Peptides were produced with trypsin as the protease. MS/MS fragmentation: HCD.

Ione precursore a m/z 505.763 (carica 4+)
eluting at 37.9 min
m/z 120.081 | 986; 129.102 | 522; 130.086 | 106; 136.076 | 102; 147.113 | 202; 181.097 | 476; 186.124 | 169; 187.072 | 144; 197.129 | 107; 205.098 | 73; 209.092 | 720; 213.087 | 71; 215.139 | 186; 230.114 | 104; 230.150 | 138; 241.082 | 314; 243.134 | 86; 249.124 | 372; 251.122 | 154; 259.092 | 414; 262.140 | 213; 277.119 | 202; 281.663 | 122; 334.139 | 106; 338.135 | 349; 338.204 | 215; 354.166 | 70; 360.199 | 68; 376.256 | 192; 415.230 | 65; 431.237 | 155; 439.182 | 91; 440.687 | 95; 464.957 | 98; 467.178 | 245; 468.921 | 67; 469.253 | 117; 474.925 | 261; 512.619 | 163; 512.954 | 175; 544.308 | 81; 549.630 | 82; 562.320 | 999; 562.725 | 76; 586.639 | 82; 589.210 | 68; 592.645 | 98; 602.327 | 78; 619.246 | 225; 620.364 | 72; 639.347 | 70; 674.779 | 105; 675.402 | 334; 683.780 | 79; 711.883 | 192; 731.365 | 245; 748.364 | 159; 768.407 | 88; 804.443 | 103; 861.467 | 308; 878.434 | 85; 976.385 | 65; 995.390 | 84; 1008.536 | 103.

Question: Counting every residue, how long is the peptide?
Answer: Residues: 18.

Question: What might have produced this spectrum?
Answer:
1) EPEELGKTQFGEIGETKK	secure, 99%

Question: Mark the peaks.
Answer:
mz,ion
120.081,imm(F)
129.102,y1-H2O
130.086,y1-NH3
147.113,y1
186.124,internal GK
187.072,internal GE
205.098,internal FG
209.092,b2-H2O
215.139,internal EL-CO
230.114,internal TQ
230.150,internal KT
241.082,internal EE-H2O
243.134,internal EL
259.092,internal EE
281.663,y5 2+
334.139,internal FGE
338.135,b3-H2O
338.204,y6 2+
376.256,y3
415.230,internal GKTQ
431.237,y8 2+
467.178,b4-H2O
474.925,y13 3+
512.619,y14 3+
512.954,y14 3+ M+1
544.308,y5-H2O
562.320,y5
675.402,y6
711.883,y13 2+
804.443,y7
861.467,y8
1008.536,y9

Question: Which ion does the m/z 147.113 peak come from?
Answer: For m/z 147.113, the assignment is y1: the last residue (K), charge 1+.

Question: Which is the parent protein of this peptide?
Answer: Outer dynein arm-docking complex subunit 4 (ODAD4, Q96NG3), residues 645 to 662.

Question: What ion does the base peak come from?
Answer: m/z 562.320 is due to y5, that is, the last 5 residues (GETKK), charge 1+.